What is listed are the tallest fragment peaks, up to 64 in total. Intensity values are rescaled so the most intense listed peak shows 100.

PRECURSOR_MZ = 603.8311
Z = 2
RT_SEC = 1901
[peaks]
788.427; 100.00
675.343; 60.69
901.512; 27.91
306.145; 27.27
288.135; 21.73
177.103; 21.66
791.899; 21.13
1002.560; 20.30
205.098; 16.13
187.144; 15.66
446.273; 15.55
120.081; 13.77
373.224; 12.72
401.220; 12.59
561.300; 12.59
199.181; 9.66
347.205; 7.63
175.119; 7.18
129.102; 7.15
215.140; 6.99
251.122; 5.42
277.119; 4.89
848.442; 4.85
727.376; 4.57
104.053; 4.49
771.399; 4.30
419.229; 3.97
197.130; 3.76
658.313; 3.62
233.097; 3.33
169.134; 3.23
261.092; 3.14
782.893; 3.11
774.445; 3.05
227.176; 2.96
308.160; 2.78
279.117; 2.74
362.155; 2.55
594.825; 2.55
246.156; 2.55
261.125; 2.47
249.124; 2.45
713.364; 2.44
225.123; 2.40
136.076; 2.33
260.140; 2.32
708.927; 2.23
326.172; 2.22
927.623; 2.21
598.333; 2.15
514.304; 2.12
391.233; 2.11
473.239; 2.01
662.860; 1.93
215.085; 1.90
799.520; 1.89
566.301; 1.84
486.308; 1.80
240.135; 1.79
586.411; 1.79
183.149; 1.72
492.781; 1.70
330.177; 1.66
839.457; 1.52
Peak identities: [(175.12, "y(1)"), (246.16, "y(2)"), (347.21, "y(3)"), (446.27, "y(4)"), (561.30, "y(5)"), (675.34, "y(6)"), (788.43, "y(7)"), (901.51, "y(8)"), (1002.56, "y(9)"), (205.10, "b(2)"), (306.15, "b(3)"), (419.23, "b(4)"), (330.18, "y(3)-17"), (658.31, "y(6)-17"), (771.40, "y(7)-17"), (492.78, "y(9)-18^2+"), (288.14, "b(3)-18"), (401.22, "b(4)-18"), (514.30, "b(5)-18"), (177.10, "a(2)"), (391.23, "a(4)"), (594.83, "parent-18^2+"), (187.14, "int TI-28"), (197.13, "int TI-18"), (199.18, "int IL-28"), (215.14, "int TI"), (227.18, "int IL"), (249.12, "int FT"), (120.08, "F immonium")]
Rank 1: GFTILNDVTAR - confident
Precursor error: +6.0 ppm
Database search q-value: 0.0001
Protein: 5-oxopent-3-ene-1,2,5-tricarboxylate decarboxylase (hpcE, Q6M0X4)
Protein positions: 84-94
Protein's organism: Methanococcus maripaludis
Neutral mass: 1205.648 Da
Residues the ladder does not order: G1-F2

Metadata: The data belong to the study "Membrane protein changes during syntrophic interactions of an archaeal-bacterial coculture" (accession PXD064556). The study covers Nitratidesulfovibrio vulgaris str. Hildenborough and Methanococcus maripaludis S2. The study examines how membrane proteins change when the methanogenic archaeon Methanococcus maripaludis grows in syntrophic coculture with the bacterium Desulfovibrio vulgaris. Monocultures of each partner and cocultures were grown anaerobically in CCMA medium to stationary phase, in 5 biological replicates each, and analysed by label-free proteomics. Experimental condition: treatment: monoculture; material: whole cells; medium: CCMA medium, anaerobic, 37 °C; time: stationary phase. The enzyme used for digestion was trypsin. The spectra come from Orbitrap Exploris 480, and fragmentation was by HCD.